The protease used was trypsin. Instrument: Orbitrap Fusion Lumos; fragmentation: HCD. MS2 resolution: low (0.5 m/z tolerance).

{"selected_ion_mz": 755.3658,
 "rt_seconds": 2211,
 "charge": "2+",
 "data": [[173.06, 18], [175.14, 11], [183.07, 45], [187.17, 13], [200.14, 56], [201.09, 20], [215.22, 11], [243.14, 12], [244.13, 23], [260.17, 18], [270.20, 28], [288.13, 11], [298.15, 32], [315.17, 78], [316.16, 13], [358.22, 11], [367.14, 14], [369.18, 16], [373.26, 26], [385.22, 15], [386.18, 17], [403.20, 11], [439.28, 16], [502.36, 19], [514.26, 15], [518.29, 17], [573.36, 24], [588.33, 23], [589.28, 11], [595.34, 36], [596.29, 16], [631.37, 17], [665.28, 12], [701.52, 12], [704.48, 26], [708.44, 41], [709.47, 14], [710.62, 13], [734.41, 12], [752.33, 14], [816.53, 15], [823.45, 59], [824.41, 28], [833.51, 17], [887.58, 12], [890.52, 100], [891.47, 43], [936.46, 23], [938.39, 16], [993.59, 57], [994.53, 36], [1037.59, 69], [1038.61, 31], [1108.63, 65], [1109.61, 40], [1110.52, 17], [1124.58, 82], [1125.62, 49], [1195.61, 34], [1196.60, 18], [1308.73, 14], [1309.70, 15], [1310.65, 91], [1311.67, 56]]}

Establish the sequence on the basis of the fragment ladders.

The precursor's neutral mass is 1508.717 Da, given m/z 755.3658 and charge 2+.

y ions read from the C-terminal end; the starting point is water plus a proton (19.018):
y2 260.17: +241.15 = a gap consistent with K/Q + L/I
y3 373.26: +113.09 = L/I
y4 502.36: +129.10 = E
y5 573.36: +71.00 = A
y6 704.48: +131.12 = M
y7 833.51: +129.03 = E
y8 890.52: +57.01 = G
y9 1037.59: +147.07 = F
y10 1124.58: +86.99 = S
y11 1195.61: +71.03 = A
y12 1310.65: +115.04 = D
End of the y ladder to MH+: 199.07 = a gap consistent with A + K/Q

Here is the b series, read from the N-terminus and starting from a proton (1.007):
b2 200.14: +199.13 = a gap consistent with A + K/Q
b3 315.17: +115.03 = D
b4 386.18: +71.01 = A

Result: [199.13 Da]DASFGEMAEL[241.15 Da], incomplete where a mass is shown. L = Leu or Ile.

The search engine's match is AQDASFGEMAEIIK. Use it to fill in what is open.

The gap of 199.13 is AQ, calculated 199.096.
The gap of 241.15 is IK, calculated 241.179.
The whole peptide comes to 1508.718 Da, against 1508.717 measured.

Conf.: 99%
Peak identities:
183.07	b2-NH3
200.14	b2
260.17	y2
298.15	b3-NH3
315.17	b3
358.22	a4
369.18	b4-NH3
373.26	y3
386.18	b4
502.36	y4
573.36	y5
704.48	y6
833.51	y7
890.52	y8
891.47	y8 13C
1037.59	y9
1038.61	y9 13C
1124.58	y10
1125.62	y10 13C
1195.61	y11
1196.60	y11 13C
1310.65	y12
1311.67	y12 13C